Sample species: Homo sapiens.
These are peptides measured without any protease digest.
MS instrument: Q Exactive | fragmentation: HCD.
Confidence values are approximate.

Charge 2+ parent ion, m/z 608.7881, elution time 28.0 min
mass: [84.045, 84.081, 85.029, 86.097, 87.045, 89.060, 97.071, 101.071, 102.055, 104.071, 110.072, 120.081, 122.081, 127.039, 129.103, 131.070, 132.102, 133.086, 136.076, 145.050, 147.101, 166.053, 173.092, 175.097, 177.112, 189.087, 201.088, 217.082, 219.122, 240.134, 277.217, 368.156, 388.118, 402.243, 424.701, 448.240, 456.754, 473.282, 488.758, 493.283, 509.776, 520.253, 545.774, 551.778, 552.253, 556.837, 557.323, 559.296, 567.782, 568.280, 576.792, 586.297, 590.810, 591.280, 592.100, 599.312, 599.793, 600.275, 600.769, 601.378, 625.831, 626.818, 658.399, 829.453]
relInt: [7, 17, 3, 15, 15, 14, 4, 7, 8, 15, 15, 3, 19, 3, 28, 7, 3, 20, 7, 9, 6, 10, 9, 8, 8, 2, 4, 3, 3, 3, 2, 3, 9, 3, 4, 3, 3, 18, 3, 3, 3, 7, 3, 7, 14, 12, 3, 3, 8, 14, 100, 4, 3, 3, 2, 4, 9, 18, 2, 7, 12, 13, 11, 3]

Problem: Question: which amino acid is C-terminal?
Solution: L/I, leucine or isoleucine.

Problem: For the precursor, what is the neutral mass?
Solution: Subtract 1.00728 from the m/z and multiply the result by 2: 1215.562 Da.

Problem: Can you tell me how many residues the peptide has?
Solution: It contains 11 residues.

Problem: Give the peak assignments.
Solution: precursor-CH4SO^2 at 576.792, precursor-NH3^2 at 600.275, y4 at 473.282, K-NH3 immonium at 84.081, L/I immonium at 86.097, y6 at 658.399, b3 at 388.118, precursor-H2O^2 at 599.793, E immonium at 102.055, a1 at 84.045, y5 at 601.378, Q immonium at 101.071, y3 at 402.243, y1 at 132.102, y8 at 829.453, y9^2 at 488.758, y9-CH4SO^2 at 456.754

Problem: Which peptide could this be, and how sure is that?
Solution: (-17.03)-QEM(+15.99)GNGKANRL
Certainty: high